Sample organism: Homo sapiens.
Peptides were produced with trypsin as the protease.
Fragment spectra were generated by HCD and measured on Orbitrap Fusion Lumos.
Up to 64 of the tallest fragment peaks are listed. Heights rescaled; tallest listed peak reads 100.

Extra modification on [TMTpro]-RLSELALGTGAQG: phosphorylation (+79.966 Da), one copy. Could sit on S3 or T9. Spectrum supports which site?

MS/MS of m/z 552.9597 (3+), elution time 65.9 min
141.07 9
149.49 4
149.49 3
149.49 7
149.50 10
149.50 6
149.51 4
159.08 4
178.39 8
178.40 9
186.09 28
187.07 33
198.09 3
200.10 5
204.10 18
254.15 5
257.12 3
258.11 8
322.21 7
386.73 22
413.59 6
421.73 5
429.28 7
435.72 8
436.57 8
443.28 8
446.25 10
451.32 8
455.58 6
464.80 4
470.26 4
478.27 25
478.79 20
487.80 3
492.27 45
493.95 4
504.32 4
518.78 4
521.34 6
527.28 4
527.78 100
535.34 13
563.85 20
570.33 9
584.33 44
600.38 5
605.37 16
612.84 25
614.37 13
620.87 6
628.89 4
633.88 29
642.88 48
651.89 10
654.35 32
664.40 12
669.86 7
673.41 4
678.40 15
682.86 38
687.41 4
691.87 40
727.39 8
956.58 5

The site is S3: [TMTpro]-RLS[Phospho]ELALGTGAQG. The fragment evidence, b5^2+ at 492.27, b6^2+ at 527.78 and b7^2+ at 584.33, agrees with S3 but not with T9.

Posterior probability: 99%
Fragment matches: internal GT-H2O = 141.07, internal GT = 159.08, y2-H2O = 186.09, y2-NH3 = 187.07, internal AQ = 200.10, y2 = 204.10, y3-H2O = 257.12, y3-NH3 = 258.11, b3-H3PO4^2+ = 322.21, b4-H3PO4^2+ = 386.73, b4^2+ = 435.72, b5-H3PO4^2+ = 443.28, b6-H3PO4^2+ = 478.79, b5^2+ = 492.27, b6-H2O^2+ = 518.78, b6^2+ = 527.78, b7-H3PO4^2+ = 535.34, b8-H3PO4^2+ = 563.85, b7^2+ = 584.33, b8^2+ = 612.84, b9-H3PO4^2+ = 614.37, b10-H3PO4^2+ = 642.88, b9-H2O^2+ = 654.35, b11-H3PO4^2+ = 678.40, b10-H2O^2+ = 682.86, b10^2+ = 691.87, b11^2+ = 727.39, b6-H3PO4 = 956.58